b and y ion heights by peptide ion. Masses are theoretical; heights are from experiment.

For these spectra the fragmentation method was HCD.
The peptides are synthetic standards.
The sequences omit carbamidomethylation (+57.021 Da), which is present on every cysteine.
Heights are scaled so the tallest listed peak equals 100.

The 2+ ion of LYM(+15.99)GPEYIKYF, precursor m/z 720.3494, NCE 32
166.086 (25) [y1]
277.155 (57) [b2]
329.150 (72) [y2]
424.190 (31) [b3]
457.245 (100) [y3]
480.247 (18) [y7^2]
481.212 (9) [b4]
508.758 (2) [y8^2]
570.329 (22) [y4]
582.276 (19) [y9^2]
637.810 (3) [b10^2]
663.807 (12) [y10^2]
707.307 (41) [b6]
733.392 (12) [y5]
862.435 (3) [y6]
870.370 (33) [b7]
959.487 (23) [y7]
983.454 (23) [b8]
1016.509 (59) [y8]
1111.549 (4) [b9]
1163.544 (32) [y9]
1274.613 (3) [b10]
1326.608 (5) [y10]

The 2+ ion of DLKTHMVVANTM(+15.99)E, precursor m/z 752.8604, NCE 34
148.060 (24) [y1]
229.118 (25) [b2]
295.096 (100) [y2]
357.213 (5) [b3]
363.684 (7) [b6^2]
396.144 (38) [y3]
413.218 (13) [b7^2]
458.261 (21) [b4]
462.752 (13) [b8^2]
498.271 (16) [b9^2]
510.186 (9) [y4]
555.292 (10) [b10^2]
595.320 (22) [b5]
679.334 (6) [b12^2]
680.292 (5) [y6]
695.347 (6) [y12^2]
726.360 (34) [b6]
825.429 (57) [b7]
924.497 (39) [b8]
995.534 (24) [b9]
1109.577 (20) [b10]
1210.625 (9) [b11]

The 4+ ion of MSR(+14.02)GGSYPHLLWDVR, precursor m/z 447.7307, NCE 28
175.119 (7) [y1]
274.187 (100) [y2]
329.820 (4) [b9^3]
367.515 (1) [b10^3]
389.214 (12) [y3]
425.697 (3) [b8^2]
448.235 (5) [y11^3]
469.764 (5) [y7^2]
494.227 (19) [b9^2]
518.290 (12) [y8^2]
523.948 (1) [y13^3]
550.769 (9) [b10^2]
552.958 (55) [y14^3]
575.294 (26) [y4]
590.271 (6) [b6]
607.311 (5) [b11^2]
643.338 (1) [y10^2]
688.378 (40) [y5]
700.351 (2) [b12^2]
753.335 (8) [b7]
801.462 (30) [y6]
938.521 (7) [y7]

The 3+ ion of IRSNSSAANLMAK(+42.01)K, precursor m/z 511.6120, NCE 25
147.113 (13) [y1]
317.218 (5) [y2]
358.688 (7) [b7^2]
388.255 (52) [y3]
394.206 (5) [b8^2]
409.234 (6) [y7^2]
451.228 (18) [b9^2]
507.770 (37) [b10^2]
519.296 (100) [y4]
558.299 (5) [b5]
573.290 (38) [b11^2]
608.809 (39) [b12^2]
632.380 (36) [y5]
645.331 (21) [b6]
716.369 (59) [b7]
746.423 (47) [y6]
787.406 (37) [b8]
817.460 (21) [y7]
888.497 (10) [y8]
901.449 (34) [b9]

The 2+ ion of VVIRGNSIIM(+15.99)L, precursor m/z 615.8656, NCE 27
132.102 (2) [y1]
199.144 (5) [b2]
279.137 (70) [y2]
363.716 (3) [b7^2]
392.221 (21) [y3]
420.259 (11) [b8^2]
468.329 (3) [b4]
476.801 (14) [b9^2]
550.318 (14) [b10^2]
639.394 (4) [b6]
726.426 (12) [b7]
839.510 (68) [b8]
919.503 (2) [y8]
952.594 (100) [b9]
1032.587 (7) [y9]
1099.629 (6) [b10]

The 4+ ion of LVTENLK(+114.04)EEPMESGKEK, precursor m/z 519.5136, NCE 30
147.113 (18) [y1]
213.160 (49) [b2]
274.656 (8) [y5^2]
276.155 (9) [y2]
453.223 (100) [y8^2]
461.272 (10) [y4]
544.935 (8) [y13^3]
548.304 (57) [y5]
557.293 (11) [b5]
582.266 (15) [y10^2]
621.632 (27) [y15^3]
677.346 (64) [y6]
703.335 (38) [y11^2]
759.877 (26) [y12^2]
808.387 (41) [y7]
816.898 (70) [y13^2]
881.420 (14) [y14^2]
905.440 (78) [y8]
931.944 (11) [y15^2]